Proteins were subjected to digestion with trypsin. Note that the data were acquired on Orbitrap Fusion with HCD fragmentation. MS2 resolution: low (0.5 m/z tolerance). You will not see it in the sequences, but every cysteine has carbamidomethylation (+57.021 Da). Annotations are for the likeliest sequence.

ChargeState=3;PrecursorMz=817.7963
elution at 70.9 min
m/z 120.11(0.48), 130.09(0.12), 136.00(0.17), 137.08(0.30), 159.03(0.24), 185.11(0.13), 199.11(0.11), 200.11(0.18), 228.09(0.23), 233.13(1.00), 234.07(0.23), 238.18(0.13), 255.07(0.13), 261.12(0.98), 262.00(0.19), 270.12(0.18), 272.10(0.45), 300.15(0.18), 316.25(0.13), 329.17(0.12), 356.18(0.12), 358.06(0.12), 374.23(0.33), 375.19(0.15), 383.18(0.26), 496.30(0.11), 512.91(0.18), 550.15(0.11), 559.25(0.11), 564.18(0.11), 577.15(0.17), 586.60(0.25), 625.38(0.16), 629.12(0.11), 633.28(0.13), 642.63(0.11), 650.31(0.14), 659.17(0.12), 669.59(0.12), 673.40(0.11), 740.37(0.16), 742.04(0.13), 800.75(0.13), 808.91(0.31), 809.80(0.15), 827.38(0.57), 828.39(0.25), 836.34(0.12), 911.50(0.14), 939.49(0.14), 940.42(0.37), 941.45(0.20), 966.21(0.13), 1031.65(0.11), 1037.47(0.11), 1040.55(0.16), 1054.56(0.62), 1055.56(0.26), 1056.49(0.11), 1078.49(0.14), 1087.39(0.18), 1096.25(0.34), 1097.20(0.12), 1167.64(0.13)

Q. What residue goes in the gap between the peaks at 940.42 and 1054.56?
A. The match is asparagine (N): gap 114.14, residue mass 114.04.

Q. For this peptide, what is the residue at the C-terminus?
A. Lysine [K].

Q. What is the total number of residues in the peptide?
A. The peptide has 21 residues.

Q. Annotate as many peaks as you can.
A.
270.12: y2
383.18: y3
496.30: y4
625.38: y5
740.37: y6
827.38: y7
940.42: y8
1054.56: y9
1167.64: y10
966.21: y17²⁺
1096.25: y19²⁺
261.12: b2
374.23: b3
586.60: b10²⁺
137.08: y1-H2O
1037.47: y9-NH3
356.18: b3-H2O
939.49: b8-NH3
233.13: a2
120.11: immonium F
828.39: y7 iso1
941.45: y8 iso1
1055.56: y9 iso1

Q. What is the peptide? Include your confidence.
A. FLLFTK(+8)PTNTLLNLSDEIIDK(+8)
ID confidence: 0.99

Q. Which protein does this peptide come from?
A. Nucleolar protein NET1 (NET1, P47035), residues 74 to 94.

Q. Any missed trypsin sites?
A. No, none.